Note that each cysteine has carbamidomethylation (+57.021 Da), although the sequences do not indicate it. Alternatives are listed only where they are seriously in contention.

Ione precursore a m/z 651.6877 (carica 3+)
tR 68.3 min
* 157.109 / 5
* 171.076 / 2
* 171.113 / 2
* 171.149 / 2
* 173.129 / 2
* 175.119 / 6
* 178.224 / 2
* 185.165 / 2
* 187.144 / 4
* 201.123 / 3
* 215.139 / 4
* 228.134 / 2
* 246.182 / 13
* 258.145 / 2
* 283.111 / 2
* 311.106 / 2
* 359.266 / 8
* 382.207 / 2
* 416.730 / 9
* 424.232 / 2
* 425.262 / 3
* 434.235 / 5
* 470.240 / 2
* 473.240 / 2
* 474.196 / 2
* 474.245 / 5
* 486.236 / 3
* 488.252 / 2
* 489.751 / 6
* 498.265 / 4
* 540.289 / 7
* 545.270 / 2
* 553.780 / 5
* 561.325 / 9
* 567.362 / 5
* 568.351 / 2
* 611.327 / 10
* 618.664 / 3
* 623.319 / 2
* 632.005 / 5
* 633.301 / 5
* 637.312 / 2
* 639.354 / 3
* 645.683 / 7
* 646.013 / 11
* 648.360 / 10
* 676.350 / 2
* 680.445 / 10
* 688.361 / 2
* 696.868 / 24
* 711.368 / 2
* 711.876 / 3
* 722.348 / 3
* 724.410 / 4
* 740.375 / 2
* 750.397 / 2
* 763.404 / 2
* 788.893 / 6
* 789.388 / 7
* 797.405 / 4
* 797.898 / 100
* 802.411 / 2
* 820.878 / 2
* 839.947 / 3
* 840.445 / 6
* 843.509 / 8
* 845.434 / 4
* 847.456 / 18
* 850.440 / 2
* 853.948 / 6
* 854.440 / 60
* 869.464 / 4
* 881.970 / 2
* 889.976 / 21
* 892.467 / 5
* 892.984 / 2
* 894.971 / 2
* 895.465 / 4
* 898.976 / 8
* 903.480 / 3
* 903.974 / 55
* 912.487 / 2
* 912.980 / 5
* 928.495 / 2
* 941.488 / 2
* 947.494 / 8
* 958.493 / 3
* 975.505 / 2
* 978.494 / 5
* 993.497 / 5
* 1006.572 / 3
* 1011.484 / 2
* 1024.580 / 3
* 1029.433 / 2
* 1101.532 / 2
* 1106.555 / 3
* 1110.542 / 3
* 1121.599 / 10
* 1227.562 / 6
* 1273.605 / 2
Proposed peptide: RPLSLLYYDRDSN[Deamidated]IVK, 99%
Modified residues: deamidation on N13; Formula: C88H141N23O27; Monoisotopic mass: 1952.0367 Da; Precursor mass error: +2.3 ppm; Matched intensity: 64%; Backbone bonds with an ion: 12 of 15; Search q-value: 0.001; Protein's organism: Homo sapiens
Matched peaks: b(13)++ 797.898, b(14)++ 854.440, b(15)++ 903.974, b(11)++ 696.868, y(15)-H2O++ 889.976, y(2)+ 246.182, parent-NH3+++ 646.013, b(9)+ 1121.599, b(6)+ 680.445, y(5)+ 561.325, y(7)++ 416.730, y(3)+ 359.266, y(15)++ 898.976, b(7)+ 843.509, b(13)-NH3++ 789.388, parent-H2O+++ 645.683, b(13)-H2O++ 788.893, b(3)-H2O++ 175.119, b(5)+ 567.362, y(8)++ 474.245, b(14)-H2O++ 845.434, b(15)-NH3++ 895.465, internal-LS 201.123, b(10)++ 639.354, b(8)+ 1006.572, y(9)+ 1110.542, internal-LS-CO 173.129, b(15)-H2O++ 894.971, y(12)++ 750.397, y(6)+ 676.350, y(10)+ 1273.605, internal-DRDS 474.196, b(11)-NH3++ 688.361, y(10)++ 637.312

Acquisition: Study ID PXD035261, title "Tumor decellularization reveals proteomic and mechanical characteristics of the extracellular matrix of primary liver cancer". Biological source: Homo sapiens. The protease used was trypsin. Which instrument and fragmentation? Orbitrap Fusion Lumos and HCD.